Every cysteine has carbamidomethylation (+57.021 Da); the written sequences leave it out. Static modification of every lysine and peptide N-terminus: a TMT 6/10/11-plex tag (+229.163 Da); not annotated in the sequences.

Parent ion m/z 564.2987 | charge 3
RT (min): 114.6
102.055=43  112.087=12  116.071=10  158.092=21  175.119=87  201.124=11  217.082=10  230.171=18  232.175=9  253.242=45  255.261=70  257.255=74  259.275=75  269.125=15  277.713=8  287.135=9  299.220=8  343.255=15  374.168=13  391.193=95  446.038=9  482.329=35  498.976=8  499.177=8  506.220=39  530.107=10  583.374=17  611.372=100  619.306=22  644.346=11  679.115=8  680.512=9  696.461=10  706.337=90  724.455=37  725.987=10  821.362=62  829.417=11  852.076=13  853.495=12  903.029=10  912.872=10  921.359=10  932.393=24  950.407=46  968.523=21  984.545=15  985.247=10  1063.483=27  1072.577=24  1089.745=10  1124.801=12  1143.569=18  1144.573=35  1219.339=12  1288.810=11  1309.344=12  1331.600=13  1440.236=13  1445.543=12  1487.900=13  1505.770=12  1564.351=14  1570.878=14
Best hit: IRELEDSLDSER
Probability correct: 0.99
Alternatives: none
Mods: only the fixed ones
Chemical formula: C67[13C]4H120N19[15N]O27
Calculated monoisotopic mass: 1689.8736 Da
Mass error: +0.4 ppm
Intensity explained: 57%
Bonds covered: 9 of 11
Fragment matches: 102.055 is E immonium, 112.087 is R-NH3 immonium, 158.092 is y1-NH3+, 175.119 is y1+, 201.124 is int. SL, 217.082 is int. SE, 230.171 is intact tag, 287.135 is y2-NH3+, 343.255 is b1+, 374.168 is y3-NH3+, 391.193 is y3+, 482.329 is b2-NH3+, 506.220 is y4+, 611.372 is b3-NH3+, 619.306 is y5+, 706.337 is y6+, 724.455 is b4-NH3+, 821.362 is y7+, 853.495 is b5-NH3+, 932.393 is y8-H2O+, 950.407 is y8+, 968.523 is b6-NH3+, 1063.483 is y9+, 1072.577 is b7+, 1331.600 is y11-NH3+

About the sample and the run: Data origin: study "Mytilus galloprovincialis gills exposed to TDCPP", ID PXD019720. Source organism: Mytilus galloprovincialis. Mediterranean mussels were exposed for 7 and 28 days to seawater (control), an acetone solvent control, or 10 µg/L of the flame retardant TDCPP, and their gill proteomes were compared. Gill protein pools from the six treatments were labelled with TMT 6-plex, with one pool per treatment in each of three multiplexed experiments. Each experiment was split into eight high-pH reversed-phase fractions. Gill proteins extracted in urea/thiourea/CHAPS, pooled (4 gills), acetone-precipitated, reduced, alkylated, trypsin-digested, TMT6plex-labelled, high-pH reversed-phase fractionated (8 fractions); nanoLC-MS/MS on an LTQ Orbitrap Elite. Enzymatic digestion was performed using trypsin. The peptides were measured on LTQ Orbitrap Elite.